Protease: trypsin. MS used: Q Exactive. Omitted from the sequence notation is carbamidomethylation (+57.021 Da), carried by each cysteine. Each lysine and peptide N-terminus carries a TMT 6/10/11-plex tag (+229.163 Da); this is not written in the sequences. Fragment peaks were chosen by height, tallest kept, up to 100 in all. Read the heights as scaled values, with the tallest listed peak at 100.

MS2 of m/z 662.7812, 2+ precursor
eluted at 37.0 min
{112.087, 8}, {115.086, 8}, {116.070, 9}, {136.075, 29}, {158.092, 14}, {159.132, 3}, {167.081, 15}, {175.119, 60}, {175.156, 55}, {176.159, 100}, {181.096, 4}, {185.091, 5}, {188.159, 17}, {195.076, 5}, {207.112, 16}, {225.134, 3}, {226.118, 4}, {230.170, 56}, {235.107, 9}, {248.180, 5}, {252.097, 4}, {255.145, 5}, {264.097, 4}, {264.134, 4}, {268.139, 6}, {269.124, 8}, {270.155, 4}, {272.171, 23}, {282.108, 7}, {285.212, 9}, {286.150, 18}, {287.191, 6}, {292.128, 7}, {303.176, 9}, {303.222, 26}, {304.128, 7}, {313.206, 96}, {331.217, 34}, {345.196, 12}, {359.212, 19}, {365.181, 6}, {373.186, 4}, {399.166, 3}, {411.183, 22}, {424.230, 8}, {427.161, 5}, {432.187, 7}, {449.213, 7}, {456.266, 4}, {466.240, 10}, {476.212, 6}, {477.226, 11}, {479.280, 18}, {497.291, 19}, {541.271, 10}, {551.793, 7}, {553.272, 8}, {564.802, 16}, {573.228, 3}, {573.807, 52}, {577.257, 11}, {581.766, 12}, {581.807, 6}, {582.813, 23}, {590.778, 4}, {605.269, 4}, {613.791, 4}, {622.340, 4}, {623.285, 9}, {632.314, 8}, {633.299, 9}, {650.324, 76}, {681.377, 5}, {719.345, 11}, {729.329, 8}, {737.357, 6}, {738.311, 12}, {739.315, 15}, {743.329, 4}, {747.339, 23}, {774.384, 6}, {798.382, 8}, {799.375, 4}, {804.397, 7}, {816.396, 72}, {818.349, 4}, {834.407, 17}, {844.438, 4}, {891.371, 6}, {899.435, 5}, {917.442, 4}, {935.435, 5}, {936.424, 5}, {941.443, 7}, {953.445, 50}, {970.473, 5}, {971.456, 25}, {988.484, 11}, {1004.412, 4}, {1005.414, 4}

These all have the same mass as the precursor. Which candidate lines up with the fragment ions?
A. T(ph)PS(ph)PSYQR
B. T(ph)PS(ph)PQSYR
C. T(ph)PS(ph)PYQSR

A.

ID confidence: 99%
Peaks accounted for:
  175.119 y1 +R
  303.176 y2 +Q
  466.240 y3 +Y
  553.272 y4 +S
  650.324 y5 +P
  411.183 b1 +T(ph)
  158.092 y1-NH3
  286.150 y2-NH3
  449.213 y3-NH3
  632.314 y5-H2O
  633.299 y5-NH3
  719.345 y6-H3PO4
  816.396 y7-H3PO4
  577.257 b3-H3PO4
  613.791 parent-H3PO4 2+
  476.212 PSYQ internal
  112.087 R-NH3 immonium
  136.075 Y immonium
  230.170 whole tag